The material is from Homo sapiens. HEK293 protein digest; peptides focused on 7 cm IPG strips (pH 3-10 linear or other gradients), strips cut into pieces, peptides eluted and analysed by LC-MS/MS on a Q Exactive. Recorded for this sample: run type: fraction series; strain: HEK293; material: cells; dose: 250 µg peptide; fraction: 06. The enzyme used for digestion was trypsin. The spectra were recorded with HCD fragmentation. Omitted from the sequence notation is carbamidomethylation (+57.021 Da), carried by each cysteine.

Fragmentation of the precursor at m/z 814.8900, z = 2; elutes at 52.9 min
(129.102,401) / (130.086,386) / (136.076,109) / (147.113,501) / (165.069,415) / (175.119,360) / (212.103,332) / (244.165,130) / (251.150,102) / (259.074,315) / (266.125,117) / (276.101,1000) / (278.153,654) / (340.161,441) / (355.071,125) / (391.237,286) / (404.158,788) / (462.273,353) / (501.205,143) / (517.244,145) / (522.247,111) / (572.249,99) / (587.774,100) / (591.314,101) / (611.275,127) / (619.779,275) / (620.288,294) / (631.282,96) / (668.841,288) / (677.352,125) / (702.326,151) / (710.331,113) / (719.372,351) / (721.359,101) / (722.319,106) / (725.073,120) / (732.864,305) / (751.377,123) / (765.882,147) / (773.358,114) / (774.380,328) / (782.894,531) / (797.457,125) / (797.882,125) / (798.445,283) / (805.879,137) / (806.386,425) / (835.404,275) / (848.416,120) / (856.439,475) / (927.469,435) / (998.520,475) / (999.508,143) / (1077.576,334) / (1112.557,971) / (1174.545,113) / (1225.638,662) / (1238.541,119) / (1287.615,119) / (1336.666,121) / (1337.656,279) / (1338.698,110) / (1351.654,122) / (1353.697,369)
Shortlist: {"M[Oxidation]QQLNAAHQEALMK": 0.90}
Chemical formula: C67H113N21O22S2
Theoretical neutral mass: 1627.7810 Da
Error: -9.6 ppm
Protein: Kinetochore protein Nuf2 (NUF2, Q9BZD4)
Position in protein: 152-165
Observed mass: 1627.765 Da
Fragment matches: 276.101 = b2 | 1112.557 = y10 | 404.158 = b3 | 1225.638 = y11 | 278.153 = y2 | 782.894 = precursor-CH4SO++ | 147.113 = y1 | 856.439 = y7 | 998.520 = y9 | 340.161 = b3-CH4SO | 927.469 = y8 | 806.386 = precursor-NH3++ | 129.102 = y1-H2O | 130.086 = y1-NH3 | 1353.697 = y12 | 462.273 = y4 | 719.372 = y6 | 212.103 = b2-CH4SO | 259.074 = b2-NH3 | 732.864 = y13-NH3++ | 668.841 = y12-NH3++ | 391.237 = y3 | 619.779 = b11++ | 702.326 = b6 | 517.244 = b4 | 805.879 = precursor-H2O++ | 611.275 = b11-NH3++ | 677.352 = y12++ | 1351.654 = b12 | 1336.666 = y12-NH3 | 1238.541 = b11 | 266.125 = internal HQ | 773.358 = b7 | 591.314 = y5 | 631.282 = b5